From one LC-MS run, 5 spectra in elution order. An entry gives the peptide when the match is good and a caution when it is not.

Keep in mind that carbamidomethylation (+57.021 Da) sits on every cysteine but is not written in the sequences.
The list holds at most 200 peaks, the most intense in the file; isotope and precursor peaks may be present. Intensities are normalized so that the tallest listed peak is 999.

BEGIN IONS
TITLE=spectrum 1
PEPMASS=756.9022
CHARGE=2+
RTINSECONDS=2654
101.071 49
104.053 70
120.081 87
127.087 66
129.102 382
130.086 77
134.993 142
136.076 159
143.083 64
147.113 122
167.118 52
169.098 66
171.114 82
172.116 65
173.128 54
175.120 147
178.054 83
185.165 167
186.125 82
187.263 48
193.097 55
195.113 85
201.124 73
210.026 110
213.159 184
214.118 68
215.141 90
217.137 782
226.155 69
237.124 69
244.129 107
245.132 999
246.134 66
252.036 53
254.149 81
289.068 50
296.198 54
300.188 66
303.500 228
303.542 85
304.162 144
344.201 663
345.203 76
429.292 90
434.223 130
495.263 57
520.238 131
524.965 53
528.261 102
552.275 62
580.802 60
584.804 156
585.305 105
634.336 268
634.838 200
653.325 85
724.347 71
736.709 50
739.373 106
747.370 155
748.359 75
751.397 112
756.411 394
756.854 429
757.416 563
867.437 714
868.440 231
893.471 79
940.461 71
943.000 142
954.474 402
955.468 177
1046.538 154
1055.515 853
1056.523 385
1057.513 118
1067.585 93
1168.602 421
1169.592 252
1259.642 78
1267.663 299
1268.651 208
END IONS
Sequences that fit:
  MIVITSPHISEER picked at isotope +1 (prob. 99%)
Fragment matches: {"104.053": "Imm-M", "173.128": "int. IS-CO", "175.120": "y1", "185.165": "int. IV-CO", "201.124": "int. IS", "213.159": "int. IV", "215.141": "int. IT", "217.137": "a2", "245.132": "b2", "246.134": "b2 13C", "304.162": "y2", "344.201": "b3", "345.203": "b3 13C", "434.223": "y7 2+", "520.238": "y4", "528.261": "y9 2+", "584.804": "y10 2+", "585.305": "y10 2+ 13C", "634.336": "y11 2+", "634.838": "y11 2+ 13C", "867.437": "y7", "868.440": "y7 13C", "954.474": "y8", "1055.515": "y9", "1056.523": "y9 13C", "1168.602": "y10", "1267.663": "y11"}

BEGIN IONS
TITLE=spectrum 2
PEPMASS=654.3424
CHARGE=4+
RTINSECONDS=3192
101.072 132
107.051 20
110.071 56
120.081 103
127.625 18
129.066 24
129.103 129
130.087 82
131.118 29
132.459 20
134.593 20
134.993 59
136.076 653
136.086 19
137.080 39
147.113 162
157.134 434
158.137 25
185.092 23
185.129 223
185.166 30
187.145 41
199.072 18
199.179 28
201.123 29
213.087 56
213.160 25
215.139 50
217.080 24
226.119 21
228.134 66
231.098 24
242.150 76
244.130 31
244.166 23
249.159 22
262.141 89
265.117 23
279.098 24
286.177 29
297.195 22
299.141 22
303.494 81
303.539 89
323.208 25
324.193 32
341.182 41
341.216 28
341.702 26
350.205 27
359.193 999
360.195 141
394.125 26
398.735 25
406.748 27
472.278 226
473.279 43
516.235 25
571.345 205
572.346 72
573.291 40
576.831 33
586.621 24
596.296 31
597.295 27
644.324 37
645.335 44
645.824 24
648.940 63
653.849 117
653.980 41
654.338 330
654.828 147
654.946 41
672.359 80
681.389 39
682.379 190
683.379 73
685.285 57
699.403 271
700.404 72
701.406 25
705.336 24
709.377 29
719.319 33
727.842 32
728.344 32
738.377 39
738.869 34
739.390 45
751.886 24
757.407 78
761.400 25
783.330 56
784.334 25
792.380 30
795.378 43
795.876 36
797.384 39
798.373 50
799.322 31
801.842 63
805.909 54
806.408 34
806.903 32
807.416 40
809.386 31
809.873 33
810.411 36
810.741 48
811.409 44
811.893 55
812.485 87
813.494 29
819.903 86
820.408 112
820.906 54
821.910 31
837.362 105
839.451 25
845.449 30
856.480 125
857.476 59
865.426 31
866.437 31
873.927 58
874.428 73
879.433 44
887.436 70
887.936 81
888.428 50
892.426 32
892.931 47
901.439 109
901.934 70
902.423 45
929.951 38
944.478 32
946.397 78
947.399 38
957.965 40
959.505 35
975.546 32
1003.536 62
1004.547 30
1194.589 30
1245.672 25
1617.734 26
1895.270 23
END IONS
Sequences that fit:
  ALTDDKLVFNKDDYYIQVIPDK picked at isotope +1 (prob. 99%)
Fragment matches: {"101.072": "Imm-Q", "120.081": "Imm-F", "129.103": "y1-H2O", "130.087": "y1-NH3", "136.076": "Imm-Y", "137.080": "Imm-Y 13C", "147.113": "y1", "157.134": "a2", "158.137": "a2 13C", "185.092": "int. PD-CO", "185.129": "b2", "185.166": "int. LV-CO", "187.145": "int. LT-CO", "199.072": "int. TD-H2O", "213.087": "int. PD", "213.160": "int. LV", "215.139": "int. LT", "217.080": "int. TD", "228.134": "int. QV", "242.150": "int. IQ", "244.130": "y2-H2O", "262.141": "y2", "279.098": "int. DY", "286.177": "b3", "341.182": "y3-H2O", "341.216": "int. IQV", "350.205": "y6 2+", "359.193": "y3", "360.195": "y3 13C", "394.125": "int. DDY", "406.748": "y7 2+", "472.278": "y4", "473.279": "y4 13C", "516.235": "b5", "571.345": "y5", "572.346": "y5 13C", "586.621": "y14 3+", "644.324": "b6", "672.359": "b12-NH3 2+", "681.389": "y6-H2O", "682.379": "y6-NH3", "683.379": "y6-NH3 13C", "699.403": "y6", "700.404": "y6 13C", "701.406": "y6 13C2", "738.377": "b13 2+", "739.390": "b7-H2O", "757.407": "b7", "797.384": "y13-NH3 2+", "805.909": "y13 2+", "806.408": "y13 2+ 13C", "806.903": "y13 2+ 13C2", "810.411": "y20 3+", "810.741": "y20 3+ 13C", "812.485": "y7", "813.494": "y7 13C", "819.903": "b14 2+", "820.408": "b14 2+ 13C", "820.906": "b14 2+ 13C2", "839.451": "b8-NH3", "856.480": "b8", "857.476": "b8 13C", "879.433": "y14 2+", "892.426": "b15-H2O 2+", "892.931": "b15-NH3 2+", "901.439": "b15 2+", "901.934": "b15 2+ 13C", "957.965": "b16 2+", "975.546": "y8", "1003.536": "b9", "1004.547": "b9 13C", "1245.672": "b11"}

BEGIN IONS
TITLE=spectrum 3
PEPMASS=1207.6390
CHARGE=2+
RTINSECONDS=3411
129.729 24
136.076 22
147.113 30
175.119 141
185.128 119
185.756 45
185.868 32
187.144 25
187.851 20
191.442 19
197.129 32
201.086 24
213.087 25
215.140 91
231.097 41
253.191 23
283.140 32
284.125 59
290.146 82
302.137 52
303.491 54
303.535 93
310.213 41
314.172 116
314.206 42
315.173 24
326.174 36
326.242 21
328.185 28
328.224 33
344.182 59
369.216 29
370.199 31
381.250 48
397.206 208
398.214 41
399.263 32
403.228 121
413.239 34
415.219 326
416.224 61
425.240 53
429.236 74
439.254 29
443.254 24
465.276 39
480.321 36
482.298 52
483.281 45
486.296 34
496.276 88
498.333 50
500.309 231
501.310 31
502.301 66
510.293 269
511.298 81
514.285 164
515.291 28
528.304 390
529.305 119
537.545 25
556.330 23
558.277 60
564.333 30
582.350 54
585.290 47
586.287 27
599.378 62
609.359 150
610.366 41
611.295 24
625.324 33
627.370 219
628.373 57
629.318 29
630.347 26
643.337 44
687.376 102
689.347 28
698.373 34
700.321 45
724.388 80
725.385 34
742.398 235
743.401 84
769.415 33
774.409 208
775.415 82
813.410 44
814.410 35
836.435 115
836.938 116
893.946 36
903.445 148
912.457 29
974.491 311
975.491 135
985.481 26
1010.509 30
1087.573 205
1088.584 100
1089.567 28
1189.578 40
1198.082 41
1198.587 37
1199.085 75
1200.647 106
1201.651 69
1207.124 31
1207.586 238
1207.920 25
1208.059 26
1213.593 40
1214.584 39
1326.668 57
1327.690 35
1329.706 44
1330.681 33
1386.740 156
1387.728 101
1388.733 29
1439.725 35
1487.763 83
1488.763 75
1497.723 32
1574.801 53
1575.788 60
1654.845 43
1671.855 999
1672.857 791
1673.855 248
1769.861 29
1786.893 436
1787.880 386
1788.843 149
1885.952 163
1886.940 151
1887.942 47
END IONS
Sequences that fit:
  LAETLVDPSTGEIIAESGQVIDR picked at isotope +1 (prob. 99%)
Fragment matches: {"175.119": "y1", "185.128": "b2", "187.144": "int. TL-CO", "197.129": "int. TL-H2O", "201.086": "int. AE", "213.087": "int. DP", "215.140": "int. TL", "231.097": "int. ET", "284.125": "int. AET-H2O", "290.146": "y2", "302.137": "int. AET", "314.172": "b3", "314.206": "int. TLV", "315.173": "b3 13C", "326.174": "int. ETL-H2O", "328.185": "int. LVD", "344.182": "int. ETL", "397.206": "b4-H2O", "403.228": "y3", "413.239": "int. GEII", "415.219": "b4", "416.224": "b4 13C", "425.240": "int. LVDP", "429.236": "int. TLVD", "500.309": "a5", "501.310": "a5 13C", "502.301": "y4", "510.293": "b5-H2O", "511.298": "b5-H2O 13C", "528.304": "b5", "529.305": "b5 13C", "585.290": "int. PSTGEI", "599.378": "a6", "609.359": "b6-H2O", "610.366": "b6-H2O 13C", "627.370": "b6", "628.373": "b6 13C", "630.347": "y5", "687.376": "y6", "724.388": "b7-H2O", "725.385": "b7-H2O 13C", "742.398": "b7", "743.401": "b7 13C", "774.409": "y7", "775.415": "y7 13C", "836.435": "y16 2+", "836.938": "y16 2+ 13C", "893.946": "y17 2+", "903.445": "y8", "974.491": "y9", "975.491": "y9 13C", "1087.573": "y10", "1088.584": "y10 13C", "1200.647": "y11", "1201.651": "y11 13C", "1207.124": "precursor 2+", "1213.593": "b12", "1326.668": "b13", "1329.706": "y12", "1386.740": "y13", "1487.763": "y14", "1488.763": "y14 13C", "1574.801": "y15", "1654.845": "y16-NH3", "1671.855": "y16", "1672.857": "y16 13C", "1673.855": "y16 13C2", "1769.861": "y17-NH3", "1786.893": "y17", "1885.952": "y18", "1886.940": "y18 13C", "1887.942": "y18 13C2"}

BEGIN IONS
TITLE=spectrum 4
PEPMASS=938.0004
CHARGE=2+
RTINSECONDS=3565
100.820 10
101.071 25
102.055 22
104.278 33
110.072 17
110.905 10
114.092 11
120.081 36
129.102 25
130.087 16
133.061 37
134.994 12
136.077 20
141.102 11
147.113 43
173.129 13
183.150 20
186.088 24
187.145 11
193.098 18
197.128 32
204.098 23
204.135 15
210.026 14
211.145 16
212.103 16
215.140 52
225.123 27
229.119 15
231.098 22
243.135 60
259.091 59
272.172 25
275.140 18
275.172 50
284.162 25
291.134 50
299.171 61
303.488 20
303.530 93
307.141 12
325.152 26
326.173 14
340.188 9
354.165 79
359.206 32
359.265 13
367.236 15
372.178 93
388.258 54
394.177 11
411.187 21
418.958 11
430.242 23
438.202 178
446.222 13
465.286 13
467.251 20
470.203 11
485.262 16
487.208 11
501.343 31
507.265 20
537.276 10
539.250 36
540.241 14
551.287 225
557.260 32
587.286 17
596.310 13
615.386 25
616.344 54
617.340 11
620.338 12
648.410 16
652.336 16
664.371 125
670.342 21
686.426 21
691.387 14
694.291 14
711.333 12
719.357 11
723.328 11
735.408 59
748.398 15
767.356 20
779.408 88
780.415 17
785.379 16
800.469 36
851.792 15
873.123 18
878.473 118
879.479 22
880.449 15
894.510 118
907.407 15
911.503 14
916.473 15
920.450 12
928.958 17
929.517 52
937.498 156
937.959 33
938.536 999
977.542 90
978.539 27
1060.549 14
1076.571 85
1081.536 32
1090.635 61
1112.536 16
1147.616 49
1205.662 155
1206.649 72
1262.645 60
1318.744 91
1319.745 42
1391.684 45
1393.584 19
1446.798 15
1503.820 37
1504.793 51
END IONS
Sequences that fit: no peptide assigned

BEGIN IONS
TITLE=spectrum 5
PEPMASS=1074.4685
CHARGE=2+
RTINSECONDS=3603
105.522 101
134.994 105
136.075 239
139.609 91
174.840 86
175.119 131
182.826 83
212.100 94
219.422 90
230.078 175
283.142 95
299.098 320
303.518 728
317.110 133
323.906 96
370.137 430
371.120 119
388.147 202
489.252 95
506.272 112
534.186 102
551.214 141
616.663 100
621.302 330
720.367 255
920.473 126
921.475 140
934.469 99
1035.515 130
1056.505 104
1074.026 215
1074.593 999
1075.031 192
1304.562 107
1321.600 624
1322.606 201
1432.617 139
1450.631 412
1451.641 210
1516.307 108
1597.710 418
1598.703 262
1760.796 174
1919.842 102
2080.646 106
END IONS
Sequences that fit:
  DNSAYFEGNDDSLVDW[+31.9898]LR (prob. 90%)
Fragment matches: {"136.075": "Imm-Y", "175.119": "y1", "230.078": "b2", "299.098": "b3-H2O", "317.110": "b3", "370.137": "b4-H2O", "371.120": "b4-NH3", "388.147": "b4", "489.252": "y3-NH3", "506.272": "y3", "534.186": "b5-NH3", "551.214": "b5", "621.302": "y4", "720.367": "y5", "920.473": "y7", "921.475": "y7 13C", "1035.515": "y8", "1304.562": "y11-NH3", "1321.600": "y11", "1322.606": "y11 13C", "1432.617": "y12-H2O", "1450.631": "y12", "1451.641": "y12 13C", "1597.710": "y13", "1598.703": "y13 13C", "1760.796": "y14"}

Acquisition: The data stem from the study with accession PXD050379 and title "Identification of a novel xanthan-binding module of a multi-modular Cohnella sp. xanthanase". Taxon: Cohnella sp. Proteins were proteolysed with trypsin. The mass spectrometer used was Q Exactive HF, with HCD as the fragmentation method.